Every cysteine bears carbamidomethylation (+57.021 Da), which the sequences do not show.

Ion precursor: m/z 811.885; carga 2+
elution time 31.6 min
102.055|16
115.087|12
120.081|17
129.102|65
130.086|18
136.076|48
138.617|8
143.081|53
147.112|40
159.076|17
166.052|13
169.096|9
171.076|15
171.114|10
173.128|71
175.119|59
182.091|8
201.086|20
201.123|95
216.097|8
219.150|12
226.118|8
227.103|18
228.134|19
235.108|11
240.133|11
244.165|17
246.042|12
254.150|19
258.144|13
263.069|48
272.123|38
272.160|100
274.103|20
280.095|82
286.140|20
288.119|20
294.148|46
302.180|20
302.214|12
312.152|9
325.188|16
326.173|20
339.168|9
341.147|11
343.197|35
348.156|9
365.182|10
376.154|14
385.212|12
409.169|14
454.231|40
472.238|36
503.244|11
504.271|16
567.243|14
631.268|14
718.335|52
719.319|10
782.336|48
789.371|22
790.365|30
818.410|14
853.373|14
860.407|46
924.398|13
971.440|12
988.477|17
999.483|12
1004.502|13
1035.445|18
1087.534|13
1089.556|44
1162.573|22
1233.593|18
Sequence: SLAAEVQAAGGTGTDM(+15.99)K, 99%
Modified residues: oxidation on M16; Chemical formula: C65H111N19O27S; Calculated monoisotopic mass: 1621.7618 Da; Explained intensity: 50%; Cleavages seen: 10 of 16; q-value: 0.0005; Source protein: DUF4168 domain-containing protein (PTTT1_LOCUS4882, A0A8J9SEI0); Position in protein: 100-116; Precursor neutral mass: 1621.755 Da
Fragment ions:
272.160: b3
201.123: b2
173.128: a2
129.102: y1-18
718.335: y8-64
782.336: y8
294.148: y2
860.407: y10-64
454.231: b5-18
147.112: y1
272.123: int(AAE)
472.238: b5
343.197: b4
789.371: y9-64
274.103: int(GTD)
254.150: b3-18
1035.445: y11-17
130.086: y1-17
244.165: a3
325.188: b4-18
102.055: immonium E
853.373: y9
567.243: y5
924.398: y10
1087.534: y12-64
503.244: y5-64
216.097: int(GGT)

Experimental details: The sample was taken from Phaeodactylum tricornutum. Sample conditions: strain: Pt1 CCMP2561; material: cells; time: 7 days. Digestion of the proteins employed trypsin. The spectra come from Q Exactive HF, and fragmentation was by HCD.